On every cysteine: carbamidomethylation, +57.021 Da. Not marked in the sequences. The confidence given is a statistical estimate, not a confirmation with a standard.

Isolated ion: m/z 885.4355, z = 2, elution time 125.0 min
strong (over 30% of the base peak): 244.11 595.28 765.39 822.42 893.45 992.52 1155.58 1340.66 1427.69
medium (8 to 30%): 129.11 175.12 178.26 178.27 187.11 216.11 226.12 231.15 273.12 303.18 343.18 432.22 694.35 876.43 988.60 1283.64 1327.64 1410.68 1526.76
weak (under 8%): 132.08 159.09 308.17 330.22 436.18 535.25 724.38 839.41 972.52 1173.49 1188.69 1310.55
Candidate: GWVSGQYVQAVYEQR (confidence 0.99)
Elemental formula: C80H116N22O24
Matched intensity: 74%
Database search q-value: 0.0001
Organism: Rhizobium etli
Neutral mass: 1768.856 Da
Residues whose order the peaks leave open: G1-W2
Marked peaks:
immonium W: 159.09
y(1): 175.12
int(VS): 187.11
a(2): 216.11
b(2): 244.11
int(SGQ): 273.12
y(2): 303.18
b(3): 343.18
y(3): 432.22
int(SGQY): 436.18
y(4): 595.28
y(5): 694.35
y(6): 765.39
precursor-H2O 2+: 876.43
y(7): 893.45
y(8): 992.52
y(9): 1155.58
y(10): 1283.64
y(11): 1340.66
y(12)-NH3: 1410.68
y(12): 1427.69
y(13): 1526.76

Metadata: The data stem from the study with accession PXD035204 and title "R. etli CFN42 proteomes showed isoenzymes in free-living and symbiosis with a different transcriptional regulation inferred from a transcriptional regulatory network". The sample originates from Rhizobium etli CFN 42. Proteins were subjected to digestion with trypsin. Note that the data were acquired on LTQ with HCD fragmentation.